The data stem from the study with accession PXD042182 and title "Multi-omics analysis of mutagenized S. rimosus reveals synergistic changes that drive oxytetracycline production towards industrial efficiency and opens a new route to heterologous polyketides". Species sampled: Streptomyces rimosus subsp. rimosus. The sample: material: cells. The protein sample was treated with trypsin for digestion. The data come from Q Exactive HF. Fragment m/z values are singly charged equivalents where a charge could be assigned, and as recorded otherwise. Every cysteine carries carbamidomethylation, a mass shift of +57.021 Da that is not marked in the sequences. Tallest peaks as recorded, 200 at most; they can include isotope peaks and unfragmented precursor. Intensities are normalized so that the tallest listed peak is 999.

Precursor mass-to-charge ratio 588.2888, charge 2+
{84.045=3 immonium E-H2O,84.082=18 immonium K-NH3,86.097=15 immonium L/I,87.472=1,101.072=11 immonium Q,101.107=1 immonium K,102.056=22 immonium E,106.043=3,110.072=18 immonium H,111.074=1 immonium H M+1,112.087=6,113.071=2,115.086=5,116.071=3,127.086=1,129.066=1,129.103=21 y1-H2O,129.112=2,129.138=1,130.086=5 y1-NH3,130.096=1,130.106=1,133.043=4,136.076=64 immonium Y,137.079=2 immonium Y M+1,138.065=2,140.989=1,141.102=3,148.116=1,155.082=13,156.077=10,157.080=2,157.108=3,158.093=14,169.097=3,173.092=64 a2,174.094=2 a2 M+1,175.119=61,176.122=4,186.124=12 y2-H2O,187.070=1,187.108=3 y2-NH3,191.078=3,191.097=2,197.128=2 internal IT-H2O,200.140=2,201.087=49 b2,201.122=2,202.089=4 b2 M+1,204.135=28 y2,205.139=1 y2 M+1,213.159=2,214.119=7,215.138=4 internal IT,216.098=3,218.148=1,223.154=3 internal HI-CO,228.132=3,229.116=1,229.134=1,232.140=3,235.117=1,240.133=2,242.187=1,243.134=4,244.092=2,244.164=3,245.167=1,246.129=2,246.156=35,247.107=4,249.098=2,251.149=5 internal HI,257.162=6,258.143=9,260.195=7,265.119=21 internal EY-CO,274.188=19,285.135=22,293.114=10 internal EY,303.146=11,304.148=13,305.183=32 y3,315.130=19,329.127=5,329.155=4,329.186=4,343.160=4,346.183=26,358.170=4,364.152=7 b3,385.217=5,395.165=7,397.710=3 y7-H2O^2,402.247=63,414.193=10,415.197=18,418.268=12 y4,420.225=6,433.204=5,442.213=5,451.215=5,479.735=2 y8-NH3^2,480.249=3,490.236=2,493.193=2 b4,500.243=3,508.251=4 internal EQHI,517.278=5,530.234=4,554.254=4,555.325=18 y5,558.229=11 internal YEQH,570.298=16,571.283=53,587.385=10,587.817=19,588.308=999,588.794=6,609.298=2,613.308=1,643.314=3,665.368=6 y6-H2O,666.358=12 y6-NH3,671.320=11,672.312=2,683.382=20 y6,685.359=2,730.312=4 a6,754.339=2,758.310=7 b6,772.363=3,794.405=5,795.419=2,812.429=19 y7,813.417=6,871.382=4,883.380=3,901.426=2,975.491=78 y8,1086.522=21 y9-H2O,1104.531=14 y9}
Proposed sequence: AEYEQHITGK
Certainty: 99%
Could also be: none
Species: Streptomyces rimosus; Neutral mass: 1174.563 Da; Residues the ladder does not order: G9-K10